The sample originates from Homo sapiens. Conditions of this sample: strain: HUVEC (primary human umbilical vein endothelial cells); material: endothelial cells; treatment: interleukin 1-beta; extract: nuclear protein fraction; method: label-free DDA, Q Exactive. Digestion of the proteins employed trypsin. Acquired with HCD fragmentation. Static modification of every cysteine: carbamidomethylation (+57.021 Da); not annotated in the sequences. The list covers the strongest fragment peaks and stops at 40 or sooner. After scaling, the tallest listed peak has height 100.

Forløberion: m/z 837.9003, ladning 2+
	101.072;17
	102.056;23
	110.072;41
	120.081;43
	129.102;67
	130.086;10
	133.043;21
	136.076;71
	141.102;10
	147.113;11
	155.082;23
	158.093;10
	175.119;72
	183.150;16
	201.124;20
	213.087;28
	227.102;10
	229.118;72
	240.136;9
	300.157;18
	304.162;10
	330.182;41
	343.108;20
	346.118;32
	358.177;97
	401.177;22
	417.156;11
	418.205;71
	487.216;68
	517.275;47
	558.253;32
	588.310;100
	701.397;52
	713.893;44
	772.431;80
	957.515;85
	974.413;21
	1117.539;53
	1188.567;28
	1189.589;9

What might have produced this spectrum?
{"[-17.0265]-QFVEACGQALAVNER": "99%"}

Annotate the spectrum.
175.119  y1
304.162  y2
418.205  y3
517.275  y4
588.310  y5
701.397  y6
772.431  y7
957.515  y9
1117.539  y10
1188.567  y11
358.177  b3
487.216  b4
558.253  b5
974.413  b9
158.093  y1-NH3
401.177  y3-NH3
330.182  a3
201.124  int. VE-CO
229.118  int. VE
300.157  int. VEA
346.118  int. CGQ
417.156  int. ACGQ
101.072  imm Q
102.056  imm E
120.081  imm F
133.043  imm C(cam)

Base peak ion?
Ion y5 is the peak at m/z 588.310: the last 5 residues (AVNER), charge 1+.